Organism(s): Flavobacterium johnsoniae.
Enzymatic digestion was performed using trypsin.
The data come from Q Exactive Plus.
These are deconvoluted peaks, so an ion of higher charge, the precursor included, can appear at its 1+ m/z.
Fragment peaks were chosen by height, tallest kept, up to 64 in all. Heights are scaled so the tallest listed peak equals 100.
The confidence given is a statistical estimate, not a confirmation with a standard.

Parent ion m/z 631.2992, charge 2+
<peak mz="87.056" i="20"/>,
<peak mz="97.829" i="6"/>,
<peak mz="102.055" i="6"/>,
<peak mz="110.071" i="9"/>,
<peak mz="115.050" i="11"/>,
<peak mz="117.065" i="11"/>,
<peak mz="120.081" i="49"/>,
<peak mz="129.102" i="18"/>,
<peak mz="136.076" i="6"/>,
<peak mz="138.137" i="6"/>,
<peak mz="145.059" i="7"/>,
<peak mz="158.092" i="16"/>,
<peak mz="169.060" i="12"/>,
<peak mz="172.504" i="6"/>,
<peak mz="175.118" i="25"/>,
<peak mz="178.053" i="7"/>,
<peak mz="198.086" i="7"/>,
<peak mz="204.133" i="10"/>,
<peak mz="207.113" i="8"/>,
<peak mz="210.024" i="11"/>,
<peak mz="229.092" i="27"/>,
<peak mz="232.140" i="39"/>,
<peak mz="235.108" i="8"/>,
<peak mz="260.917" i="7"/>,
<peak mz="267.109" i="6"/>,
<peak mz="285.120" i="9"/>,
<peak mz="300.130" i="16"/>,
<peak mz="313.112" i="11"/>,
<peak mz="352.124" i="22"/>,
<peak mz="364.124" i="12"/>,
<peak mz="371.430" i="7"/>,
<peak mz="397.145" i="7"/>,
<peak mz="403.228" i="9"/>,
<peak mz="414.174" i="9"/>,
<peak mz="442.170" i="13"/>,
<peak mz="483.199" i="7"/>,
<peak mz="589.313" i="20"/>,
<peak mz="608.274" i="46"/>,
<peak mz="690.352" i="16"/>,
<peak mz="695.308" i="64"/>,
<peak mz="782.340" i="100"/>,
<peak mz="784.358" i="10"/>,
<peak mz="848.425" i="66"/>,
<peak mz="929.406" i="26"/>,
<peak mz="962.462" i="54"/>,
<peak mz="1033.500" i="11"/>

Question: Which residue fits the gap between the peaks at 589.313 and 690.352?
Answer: The observed gap, 101.039, agrees with the residue mass of threonine (T), 101.048.

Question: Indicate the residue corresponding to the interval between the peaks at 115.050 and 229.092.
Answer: The interval measures 114.042 and matches asparagine (N), residue mass 114.043.

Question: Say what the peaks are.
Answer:
175.12 y1
403.23 y3
589.31 y4
690.35 y5
848.43 y7
962.46 y8
1033.50 y9
115.05 b2
229.09 b3
300.13 b4
414.17 b5
158.09 y1-17
397.15 b5-17
87.06 a2

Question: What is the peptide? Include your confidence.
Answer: GGNANGTTWLDR
Conf.: very high